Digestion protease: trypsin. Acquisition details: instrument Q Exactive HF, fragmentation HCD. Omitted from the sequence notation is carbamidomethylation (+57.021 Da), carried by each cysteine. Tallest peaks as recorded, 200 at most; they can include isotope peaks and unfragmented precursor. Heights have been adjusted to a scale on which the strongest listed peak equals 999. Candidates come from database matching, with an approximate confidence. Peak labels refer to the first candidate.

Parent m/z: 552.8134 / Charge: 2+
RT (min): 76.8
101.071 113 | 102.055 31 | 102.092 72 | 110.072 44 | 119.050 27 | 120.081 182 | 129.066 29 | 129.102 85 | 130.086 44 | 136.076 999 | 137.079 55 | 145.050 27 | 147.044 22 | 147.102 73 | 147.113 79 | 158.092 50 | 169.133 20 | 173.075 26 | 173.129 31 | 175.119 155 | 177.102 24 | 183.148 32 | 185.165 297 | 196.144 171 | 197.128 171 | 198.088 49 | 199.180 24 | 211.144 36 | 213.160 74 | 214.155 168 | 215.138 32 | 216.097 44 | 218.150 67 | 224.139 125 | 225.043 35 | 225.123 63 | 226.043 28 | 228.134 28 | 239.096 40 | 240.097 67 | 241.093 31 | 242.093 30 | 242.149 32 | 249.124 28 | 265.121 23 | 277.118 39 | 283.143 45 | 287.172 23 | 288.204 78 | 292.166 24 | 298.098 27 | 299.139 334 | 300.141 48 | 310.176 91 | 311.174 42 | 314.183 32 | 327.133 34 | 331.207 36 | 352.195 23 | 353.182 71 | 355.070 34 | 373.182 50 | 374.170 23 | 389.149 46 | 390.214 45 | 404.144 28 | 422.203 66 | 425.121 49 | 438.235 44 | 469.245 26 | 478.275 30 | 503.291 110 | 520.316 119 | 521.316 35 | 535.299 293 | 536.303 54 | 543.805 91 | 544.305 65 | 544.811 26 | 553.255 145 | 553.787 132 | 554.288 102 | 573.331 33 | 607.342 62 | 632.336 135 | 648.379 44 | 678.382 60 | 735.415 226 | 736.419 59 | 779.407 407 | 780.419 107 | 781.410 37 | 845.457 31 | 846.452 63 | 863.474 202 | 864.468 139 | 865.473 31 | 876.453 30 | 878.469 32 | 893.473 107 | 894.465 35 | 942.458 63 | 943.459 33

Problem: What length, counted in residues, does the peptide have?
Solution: Residues: 10.

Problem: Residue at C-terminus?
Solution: Arginine (R)

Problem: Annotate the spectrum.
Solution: 175.12 (y1 +R); 331.21 (y3 +GV); 478.28 (y4 +F); 535.30 (y5 +G); 648.38 (y6 +L); 735.42 (y7 +S); 863.47 (y8 +Q); 242.15 (b2 +QL); 158.09 (y1-NH3); 314.18 (y3-NH3); 845.46 (y8-H2O); 846.45 (y8-NH3); 224.14 (b2-H2O); 225.12 (b2-NH3); 352.20 (b3-H2O); 353.18 (b3-NH3); 101.07 (a1); 214.16 (a2); 543.81 (p-H2O++); 120.08 (immonium F); 536.30 (y5 M+1); 544.31 (p-H2O++ M+1); 544.81 (p-H2O++ M+2); 736.42 (y7 M+1)

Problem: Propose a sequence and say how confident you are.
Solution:
1) QLQSLGFGVR (high)

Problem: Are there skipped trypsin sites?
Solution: No missed sites.

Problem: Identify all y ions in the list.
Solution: y1, y3, y4, y5, y6, y7 and y8.